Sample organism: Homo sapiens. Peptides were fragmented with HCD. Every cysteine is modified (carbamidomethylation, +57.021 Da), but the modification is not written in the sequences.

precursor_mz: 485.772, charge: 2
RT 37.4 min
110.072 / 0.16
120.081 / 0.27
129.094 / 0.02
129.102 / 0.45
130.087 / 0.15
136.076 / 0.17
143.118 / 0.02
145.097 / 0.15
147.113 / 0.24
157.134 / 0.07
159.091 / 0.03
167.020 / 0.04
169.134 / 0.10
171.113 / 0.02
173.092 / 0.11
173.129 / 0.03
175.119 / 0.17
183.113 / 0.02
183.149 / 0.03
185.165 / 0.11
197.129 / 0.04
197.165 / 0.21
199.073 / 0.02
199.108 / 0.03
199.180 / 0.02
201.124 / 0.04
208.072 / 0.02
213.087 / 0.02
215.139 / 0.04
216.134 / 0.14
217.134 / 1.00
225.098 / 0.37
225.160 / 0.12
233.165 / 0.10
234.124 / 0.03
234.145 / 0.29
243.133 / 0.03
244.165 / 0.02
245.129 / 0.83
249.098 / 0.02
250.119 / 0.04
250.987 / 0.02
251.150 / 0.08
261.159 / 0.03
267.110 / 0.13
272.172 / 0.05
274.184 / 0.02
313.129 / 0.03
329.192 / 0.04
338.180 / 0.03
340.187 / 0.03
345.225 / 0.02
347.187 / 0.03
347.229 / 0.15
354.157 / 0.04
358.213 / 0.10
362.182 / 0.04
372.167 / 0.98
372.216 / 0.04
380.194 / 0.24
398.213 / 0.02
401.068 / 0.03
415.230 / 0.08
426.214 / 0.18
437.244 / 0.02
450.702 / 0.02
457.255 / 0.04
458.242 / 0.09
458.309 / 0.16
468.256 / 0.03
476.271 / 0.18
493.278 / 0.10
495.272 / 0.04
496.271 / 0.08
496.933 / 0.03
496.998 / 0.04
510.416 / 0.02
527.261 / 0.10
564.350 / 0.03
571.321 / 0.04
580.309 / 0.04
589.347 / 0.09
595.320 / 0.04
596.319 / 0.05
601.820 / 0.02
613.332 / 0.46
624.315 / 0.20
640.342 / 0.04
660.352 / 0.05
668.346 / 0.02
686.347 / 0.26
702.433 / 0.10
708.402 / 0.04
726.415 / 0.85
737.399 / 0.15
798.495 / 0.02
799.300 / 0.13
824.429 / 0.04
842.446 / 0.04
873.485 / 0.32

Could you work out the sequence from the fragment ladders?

Precursor m/z = 485.772, charge = 2+, neutral mass = 969.529 Da.

The y ions, taken from the C-terminus, build up from water plus a proton (19.018):
y1 147.113: +128.095 = K
y2 234.145: +87.032 = S
y3 347.229: +113.084 = L/I
y4 476.271: +129.042 = E
y5 613.332: +137.061 = H
y6 726.415: +113.083 = L/I
y7 873.485: +147.070 = F
MH+ minus the last y ion: 97.05 = P

b-ion ladder, read starting at the N-terminus, from a single proton (1.007):
b2 245.129: +244.122 = a mass that would fit F + P, or L/I + M
b3 358.213: +113.084 = L/I
b4 495.272: +137.059 = H
b5 624.315: +129.043 = E
b6 737.399: +113.084 = L/I
b7 824.429: +87.030 = S
From the last b ion to the whole peptide (MH+ - H2O): 128.10 = K

The peptide assignment is PFIHEISK, for which the calculated mass is 969.528 Da. The mass differences alone cannot distinguish L from I.

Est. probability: 0.99
Ions assigned: 217.134 a2 | 726.415 y6 | 245.129 b2 | 613.332 y5 | 129.102 y1-H2O | 873.485 y7 | 234.145 y2 | 120.081 F immonium | 380.194 int IHE | 147.113 y1 | 624.315 b5 | 476.271 y4 | 110.072 H immonium | 737.399 b6 | 347.229 y3 | 130.087 y1-NH3 | 216.134 y2-H2O | 267.110 int HE | 233.165 int FI-CO | 527.261 int FIHE | 493.278 int IHEI | 358.213 b3 | 251.150 int IH | 596.319 a5 | 495.272 b4 | 708.402 y6-H2O | 824.429 b7 | 201.124 int IS | 362.182 int IHE-H2O | 595.320 y5-H2O | 215.139 int EI-CO | 173.129 int IS-CO | 261.159 int FI | 243.133 int EI | 437.244 y7 2+ | 249.098 int HE-H2O | 183.113 int IS-H2O